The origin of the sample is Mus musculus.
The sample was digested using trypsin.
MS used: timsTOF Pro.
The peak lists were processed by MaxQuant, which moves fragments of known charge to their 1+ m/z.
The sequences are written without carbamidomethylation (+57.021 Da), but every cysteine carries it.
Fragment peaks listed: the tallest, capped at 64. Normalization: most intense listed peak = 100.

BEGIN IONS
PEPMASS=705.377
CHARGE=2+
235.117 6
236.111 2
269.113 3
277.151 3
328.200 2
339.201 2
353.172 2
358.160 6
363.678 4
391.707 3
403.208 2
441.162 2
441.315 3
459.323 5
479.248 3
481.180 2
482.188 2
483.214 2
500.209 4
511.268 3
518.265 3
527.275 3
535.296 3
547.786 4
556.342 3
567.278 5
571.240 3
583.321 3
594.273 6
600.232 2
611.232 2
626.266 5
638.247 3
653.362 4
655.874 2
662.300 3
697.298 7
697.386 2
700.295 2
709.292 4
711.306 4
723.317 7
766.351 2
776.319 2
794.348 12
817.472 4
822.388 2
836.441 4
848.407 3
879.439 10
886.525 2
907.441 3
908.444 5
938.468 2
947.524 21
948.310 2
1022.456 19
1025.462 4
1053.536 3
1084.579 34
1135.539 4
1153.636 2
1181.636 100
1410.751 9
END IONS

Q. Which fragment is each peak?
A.
- y_10, 1181.636
- y_9, 1084.579
- y_8, 947.524
- b_9, 1022.456
- b_5, 594.273
- internal PH, 235.117
- internal DIE, 358.160
- y_4, 459.323
- b_10, 1135.539
- b_6, 709.292
- y_4-18, 441.315
- b_7, 822.388

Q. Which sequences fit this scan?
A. DIPHMDIEALKK
Est. probability: 0.99
Not ruled out: -